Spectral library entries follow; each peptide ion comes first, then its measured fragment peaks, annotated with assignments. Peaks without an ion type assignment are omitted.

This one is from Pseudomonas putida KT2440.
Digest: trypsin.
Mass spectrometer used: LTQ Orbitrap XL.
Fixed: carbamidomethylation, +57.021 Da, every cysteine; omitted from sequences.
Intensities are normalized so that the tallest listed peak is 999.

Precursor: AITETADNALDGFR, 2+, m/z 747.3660
157.13	999	a2
175.12	538	y1
185.13	499	b2
231.10	247	int TE
379.21	535	y3
792.40	214	y7
907.43	325	y8
978.47	478	y9
1079.51	550	y10
1309.59	397	y12
Match probability: 99%